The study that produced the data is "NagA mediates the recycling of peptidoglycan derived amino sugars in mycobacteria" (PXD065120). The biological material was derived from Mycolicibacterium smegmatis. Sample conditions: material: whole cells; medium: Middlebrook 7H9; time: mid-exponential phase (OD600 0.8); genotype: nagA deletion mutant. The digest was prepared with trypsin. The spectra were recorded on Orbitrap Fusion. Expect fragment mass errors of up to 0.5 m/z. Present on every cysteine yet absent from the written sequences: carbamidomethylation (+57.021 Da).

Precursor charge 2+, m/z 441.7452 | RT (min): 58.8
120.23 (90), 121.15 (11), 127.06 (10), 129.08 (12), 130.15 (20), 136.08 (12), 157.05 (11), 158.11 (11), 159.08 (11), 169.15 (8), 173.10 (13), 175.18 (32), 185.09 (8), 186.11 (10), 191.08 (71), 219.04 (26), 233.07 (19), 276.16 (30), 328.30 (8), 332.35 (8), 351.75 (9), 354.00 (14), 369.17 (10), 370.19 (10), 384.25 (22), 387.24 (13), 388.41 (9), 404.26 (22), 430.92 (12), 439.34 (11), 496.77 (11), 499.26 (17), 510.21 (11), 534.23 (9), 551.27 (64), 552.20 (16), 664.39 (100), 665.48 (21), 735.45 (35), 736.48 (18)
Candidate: FALFQTR - almost certain
Modified residues: none | Formula: C42H63N11O10 | Calculated monoisotopic mass: 881.4759 Da | Share of listed intensity explained: 57% | Order not fixed by the main ion series: none
Peak identities: 157.05 y1-H2O, 158.11 y1-NH3, 175.18 y1, 191.08 a2, 219.04 b2, 276.16 y2, 332.35 b3, 387.24 y3-NH3, 404.26 y3, 534.23 y4-NH3, 551.27 y4, 552.20 y4 iso1, 664.39 y5, 665.48 y5 iso1, 735.45 y6, 736.48 y6 iso1